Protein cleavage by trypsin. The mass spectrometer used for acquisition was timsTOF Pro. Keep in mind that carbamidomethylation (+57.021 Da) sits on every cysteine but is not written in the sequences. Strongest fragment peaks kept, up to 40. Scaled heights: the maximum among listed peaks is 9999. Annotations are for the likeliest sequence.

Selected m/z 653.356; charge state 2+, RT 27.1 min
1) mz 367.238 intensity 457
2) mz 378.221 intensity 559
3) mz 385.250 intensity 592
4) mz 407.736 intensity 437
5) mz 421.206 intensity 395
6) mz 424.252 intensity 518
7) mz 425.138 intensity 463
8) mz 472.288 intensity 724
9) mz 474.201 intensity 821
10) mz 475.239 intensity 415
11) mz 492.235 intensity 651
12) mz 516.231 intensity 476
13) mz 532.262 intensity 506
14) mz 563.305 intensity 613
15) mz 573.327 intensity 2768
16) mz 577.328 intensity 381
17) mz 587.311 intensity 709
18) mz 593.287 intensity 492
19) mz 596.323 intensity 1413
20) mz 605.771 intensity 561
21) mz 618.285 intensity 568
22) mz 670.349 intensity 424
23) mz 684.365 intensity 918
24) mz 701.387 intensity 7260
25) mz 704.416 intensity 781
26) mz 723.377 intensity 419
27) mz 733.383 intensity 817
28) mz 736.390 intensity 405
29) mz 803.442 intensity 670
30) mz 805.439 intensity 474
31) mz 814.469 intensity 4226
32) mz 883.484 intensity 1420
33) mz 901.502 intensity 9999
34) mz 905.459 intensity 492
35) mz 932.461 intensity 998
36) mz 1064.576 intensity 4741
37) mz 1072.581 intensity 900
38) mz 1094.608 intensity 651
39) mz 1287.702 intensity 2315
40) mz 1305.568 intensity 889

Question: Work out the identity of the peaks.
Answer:
m/z 385.250: y3
m/z 472.288: y4
m/z 573.327: y5
m/z 701.387: y6
m/z 814.469: y7
m/z 407.736: y7++
m/z 901.502: y8
m/z 1064.576: y9
m/z 492.235: b5
m/z 733.383: b7
m/z 684.365: y6-NH3
m/z 883.484: y8-H2O
m/z 587.311: b6-H2O
m/z 421.206: GLYS internal

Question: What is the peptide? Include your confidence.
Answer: AGLYSIQTSPIR
Assignment confidence: very strong
Other contenders: none close

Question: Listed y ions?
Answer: y3, y4, y5, y6, y7, y8 and y9.

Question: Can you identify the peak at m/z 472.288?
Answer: For m/z 472.288, the assignment is y4: the last 4 residues (SPIR), charge 1+.

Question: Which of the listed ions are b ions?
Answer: b5 and b7.

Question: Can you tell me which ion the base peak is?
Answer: m/z 901.502 corresponds to y8, i.e. the last 8 residues (SIQTSPIR), charge 1+.